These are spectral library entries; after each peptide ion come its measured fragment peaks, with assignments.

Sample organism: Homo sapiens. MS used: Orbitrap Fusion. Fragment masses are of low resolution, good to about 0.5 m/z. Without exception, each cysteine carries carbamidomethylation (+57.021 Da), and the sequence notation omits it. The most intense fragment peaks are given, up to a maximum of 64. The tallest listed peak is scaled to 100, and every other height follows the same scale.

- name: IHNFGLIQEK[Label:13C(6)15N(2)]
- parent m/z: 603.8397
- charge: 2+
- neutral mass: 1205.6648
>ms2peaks
  110.21(58%) "H immonium"
  120.05(56%) "F immonium"
  129.09(66%)
  130.04(26%)
  136.03(47%)
  137.04(65%) "y1-H2O"
  143.12(22%)
  147.06(21%)
  155.03(43%) "y1"
  165.95(73%)
  169.10(19%)
  175.07(27%)
  185.17(33%)
  186.09(21%)
  187.04(20%)
  199.17(29%)
  201.05(22%)
  215.08(25%)
  223.10(36%) "a2"
  226.08(25%)
  227.12(28%)
  234.09(65%)
  235.07(34%)
  242.06(22%)
  243.10(23%)
  251.13(100%) "b2"
  252.12(34%)
  266.05(29%) "y2-H2O"
  284.17(29%) "y2"
  289.10(18%)
  319.12(33%)
  355.19(31%)
  365.18(31%) "b3"
  366.29(26%)
  394.18(27%) "y3-H2O"
  395.16(44%)
  412.26(30%) "y3"
  432.15(25%)
  481.44(27%)
  484.24(19%) "a4"
  488.29(40%)
  489.20(19%)
  494.32(34%) "b4-H2O"
  505.70(33%)
  525.29(37%) "y4"
  530.00(28%)
  547.48(56%) "y9 2+"
  569.30(28%) "b5"
  586.34(24%)
  594.54(34%) "precursor-H2O 2+"
  641.59(22%)
  654.28(19%)
  658.68(34%)
  673.63(22%)
  682.40(28%) "b6"
  691.41(36%)
  695.51(30%) "y6"
  706.30(18%)
  842.40(30%) "y7"
  935.33(20%)
  956.51(63%) "y8"
  957.52(21%) "y8 isotope"
  964.35(28%)
  965.32(19%)
Probability correct: 99%

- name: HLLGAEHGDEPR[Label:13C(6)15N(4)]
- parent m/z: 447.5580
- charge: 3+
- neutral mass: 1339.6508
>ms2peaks
  120.13(28%)
  128.11(10%)
  129.12(12%)
  130.14(8%)
  136.11(22%)
  137.11(27%)
  155.05(23%)
  167.03(7%) "y1-H2O"
  173.05(100%)
  174.02(10%)
  175.10(11%)
  178.13(10%)
  183.12(17%)
  185.08(20%) "y1"
  195.05(7%)
  201.09(33%)
  207.07(7%)
  209.09(8%)
  223.10(28%) "a2"
  226.13(15%)
  251.11(22%) "b2"
  264.12(10%) "y2-H2O or y4 2+"
  272.06(10%)
  282.18(49%) "y2"
  284.17(7%)
  311.11(7%)
  312.10(11%)
  326.89(7%)
  330.15(8%)
  335.72(32%)
  346.19(11%) "b3-H2O"
  360.76(21%) "y6 2+"
  371.22(8%)
  379.30(10%)
  389.20(13%)
  406.57(7%)
  411.16(11%) "y3"
  454.14(16%)
  460.28(12%)
  462.37(8%)
  476.23(7%)
  480.26(8%) "y9-H2O 2+"
  484.35(9%)
  489.30(9%) "y9 2+"
  498.26(14%)
  508.23(11%) "y4-H2O"
  526.24(38%) "y4"
  527.23(11%) "y4 isotope"
  533.28(39%)
  534.33(9%)
  541.14(11%)
  562.31(9%)
  571.23(12%)
  583.25(22%) "y5"
  584.16(8%) "y5 isotope"
  625.31(14%)
  656.31(9%)
  670.29(27%)
  671.32(11%)
  720.30(10%) "y6"
  741.32(15%)
  754.32(7%)
  812.40(13%)
  941.45(7%)
Probability correct: 99%

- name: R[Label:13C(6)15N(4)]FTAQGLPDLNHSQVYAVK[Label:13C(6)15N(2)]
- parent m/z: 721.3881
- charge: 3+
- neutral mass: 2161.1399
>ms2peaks
  185.06(15%)
  213.09(29%)
  252.11(15%)
  254.16(34%) "y2"
  307.26(18%) "y3-H2O"
  325.16(21%) "y3"
  336.22(14%) "b6 2+"
  341.12(14%)
  440.22(14%)
  461.40(15%)
  470.38(23%) "y8 2+ or y4-H2O"
  488.36(23%) "y4"
  517.26(15%) "y14 3+"
  614.34(17%) "b5"
  615.36(23%)
  671.35(91%) "b6"
  672.34(31%) "b6 isotope"
  680.68(19%)
  681.51(26%)
  689.68(18%)
  715.55(65%)
  716.45(18%)
  724.19(23%)
  724.90(20%)
  733.08(17%)
  756.43(66%) "a7"
  757.41(25%)
  770.80(15%)
  771.45(19%)
  774.52(19%)
  779.67(66%)
  780.57(14%)
  784.45(92%) "b7"
  785.42(43%) "b7 isotope"
  788.62(76%) "b14 2+"
  792.40(16%)
  802.46(39%) "y7"
  803.35(17%) "y7 isotope"
  815.67(19%)
  824.13(28%)
  829.19(27%)
  838.10(100%) "b15 2+"
  838.94(18%)
  905.65(15%)
  911.12(25%)
  919.70(45%) "b16 2+"
  927.53(20%)
  939.51(25%) "y8"
  940.56(18%) "y8 isotope"
  954.91(23%) "b17 2+"
  955.64(19%)
  969.53(14%)
  996.54(91%) "b9"
  997.51(34%) "b9 isotope"
  1009.53(18%)
  1025.56(19%)
  1054.55(19%)
  1098.57(15%)
  1109.58(22%) "b10"
  1125.53(14%)
  1126.65(20%)
  1223.62(62%) "b11"
  1224.64(42%) "b11 isotope"
  1378.69(15%) "y12"
Probability correct: 99%